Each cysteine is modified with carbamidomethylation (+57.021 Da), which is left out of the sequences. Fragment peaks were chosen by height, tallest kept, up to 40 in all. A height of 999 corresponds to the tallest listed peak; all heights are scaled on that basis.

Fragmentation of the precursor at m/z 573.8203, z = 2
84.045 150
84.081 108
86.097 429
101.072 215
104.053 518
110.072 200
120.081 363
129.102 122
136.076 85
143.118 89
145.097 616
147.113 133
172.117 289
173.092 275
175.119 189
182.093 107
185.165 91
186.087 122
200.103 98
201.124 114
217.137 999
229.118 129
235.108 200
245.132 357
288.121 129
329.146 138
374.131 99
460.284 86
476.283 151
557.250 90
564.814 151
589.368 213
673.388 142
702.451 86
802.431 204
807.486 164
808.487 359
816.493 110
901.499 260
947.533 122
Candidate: QAMNIISTIR (0.99)
Modified residues: none
Explained intensity: 30%
Neutral mass: 1145.626 Da
Order not fixed by the main ion series: Q1-A2, S7-I9
What each peak is: imm(Q-NH3) = 84.045 | imm(L/I) = 86.097 | a1 = 101.072 | imm(M) = 104.053 | y1 = 175.119 | b2-H2O = 182.093 | b2 = 200.103 | y4 = 476.283 | p-H2O²⁺ = 564.814 | y5 = 589.368 | y6 = 702.451 | y7 = 816.493 | y8 = 947.533

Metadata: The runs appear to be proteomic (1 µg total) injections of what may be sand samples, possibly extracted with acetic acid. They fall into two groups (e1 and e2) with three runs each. The peptides come from proteins digested with trypsin. Precursors were fragmented using HCD.